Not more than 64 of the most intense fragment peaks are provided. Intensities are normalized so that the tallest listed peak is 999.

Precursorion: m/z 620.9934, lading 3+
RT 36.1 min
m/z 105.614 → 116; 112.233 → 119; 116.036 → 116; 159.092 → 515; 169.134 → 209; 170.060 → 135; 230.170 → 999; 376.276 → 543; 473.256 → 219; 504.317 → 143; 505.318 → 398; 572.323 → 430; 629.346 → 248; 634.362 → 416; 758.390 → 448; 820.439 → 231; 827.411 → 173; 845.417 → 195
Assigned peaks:
376.276 → y1
505.318 → y2
634.362 → y3
820.439 → y4
473.256 → b2
572.323 → b3
629.346 → b4
758.390 → b5
845.417 → b6
827.411 → b6-H2O
159.092 → imm. W
230.170 → cleaved tag
First choice: [+229.1629]-NEVGESPVWEEK[+229.1629] 99%
Modifications: a TMT 6/10/11-plex tag on the N-terminus and a TMT 6/10/11-plex tag on K12 | Monoisotopic mass: 1859.9671 Da | Precursor mass error: -4.7 ppm | Intensity explained: 85% | Bond coverage: 9 of 11 | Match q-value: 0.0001 | Order not shown by the fragments: N1-E2, P7-V8

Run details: Sample source (organism): Danio rerio. Experimental condition: material: liver; time: 21 days exposure. Proteolysis was carried out with trypsin. Acquisition instrument: Q Exactive.